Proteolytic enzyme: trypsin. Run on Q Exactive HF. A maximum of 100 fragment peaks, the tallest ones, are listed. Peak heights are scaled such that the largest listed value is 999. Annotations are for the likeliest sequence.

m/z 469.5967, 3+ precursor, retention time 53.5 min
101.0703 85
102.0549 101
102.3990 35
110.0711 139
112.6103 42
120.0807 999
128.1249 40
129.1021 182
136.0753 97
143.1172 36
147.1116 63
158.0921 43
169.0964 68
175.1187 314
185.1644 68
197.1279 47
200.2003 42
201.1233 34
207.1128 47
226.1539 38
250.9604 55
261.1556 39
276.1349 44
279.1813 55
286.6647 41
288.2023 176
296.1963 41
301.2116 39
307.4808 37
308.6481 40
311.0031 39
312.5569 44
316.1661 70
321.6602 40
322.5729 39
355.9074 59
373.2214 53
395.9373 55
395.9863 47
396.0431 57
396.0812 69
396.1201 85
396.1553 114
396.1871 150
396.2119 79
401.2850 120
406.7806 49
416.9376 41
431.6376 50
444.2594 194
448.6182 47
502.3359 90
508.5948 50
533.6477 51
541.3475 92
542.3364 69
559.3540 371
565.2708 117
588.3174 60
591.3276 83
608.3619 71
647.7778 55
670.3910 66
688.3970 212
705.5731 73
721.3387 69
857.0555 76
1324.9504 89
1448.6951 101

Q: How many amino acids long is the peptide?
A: 12 residues.

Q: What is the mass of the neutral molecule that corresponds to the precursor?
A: 1405.768 Da; that is (m/z − 1.00728) times 3.

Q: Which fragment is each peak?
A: 175.1187 = y1; 288.2023 = y2; 401.2850 = y3; 502.3359 = y4; 559.3540 = y5; 688.3970 = y6; 226.1539 = b2; 444.2594 = b4; 591.3276 = b5; 158.0921 = y1-17; 541.3475 = y5-18; 670.3910 = y6-18; 279.1813 = b3-18; 169.0964 = internal-PA; 276.1349 = internal-FQ; 316.1661 = internal-PAF; 101.0703 = Imm-Q; 102.0549 = Imm-E; 120.0807 = Imm-F

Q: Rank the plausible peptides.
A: KPAFFQEGTILR, 99%